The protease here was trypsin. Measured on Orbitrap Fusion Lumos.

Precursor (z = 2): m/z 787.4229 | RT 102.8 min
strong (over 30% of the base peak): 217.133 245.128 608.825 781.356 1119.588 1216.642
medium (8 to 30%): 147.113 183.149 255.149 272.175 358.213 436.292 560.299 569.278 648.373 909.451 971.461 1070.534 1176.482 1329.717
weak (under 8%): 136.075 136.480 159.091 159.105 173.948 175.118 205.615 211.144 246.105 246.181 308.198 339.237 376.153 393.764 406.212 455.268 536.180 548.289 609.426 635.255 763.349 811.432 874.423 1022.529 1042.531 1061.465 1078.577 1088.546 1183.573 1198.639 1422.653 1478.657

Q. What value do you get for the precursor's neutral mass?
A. 1572.831 Da, from (m/z − 1.00728) × 2.

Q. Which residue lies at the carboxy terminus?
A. K (lysine).

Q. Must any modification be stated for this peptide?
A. Yes, this peptide has carbamidomethylation on C11.

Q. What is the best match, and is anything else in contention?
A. {"PFLPPLKPDYC(cam)VK": "99%"}

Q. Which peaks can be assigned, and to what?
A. [(245.128, "b2"), (1216.642, "y10"), (608.825, "y10^2"), (217.133, "a2"), (781.356, "y6"), (1119.588, "y9"), (358.213, "b3"), (436.292, "int(PPLK)"), (569.278, "y4"), (648.373, "int(PPLKPD)"), (909.451, "y7"), (560.299, "y9^2"), (183.149, "int(LP-CO)"), (1329.717, "y11"), (147.113, "y1"), (211.144, "int(LP)"), (246.181, "y2"), (406.212, "y3"), (308.198, "int(LPP)"), (1022.529, "y8"), (339.237, "int(PLK)"), (455.268, "b4"), (1198.639, "y10-H2O"), (536.180, "int(PDYC(cam))"), (376.153, "int(PDY)"), (763.349, "y6-H2O"), (136.075, "imm. Y")]

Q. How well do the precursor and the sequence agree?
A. Taking 787.4260 as the calculated m/z, the error equals -3.9 ppm.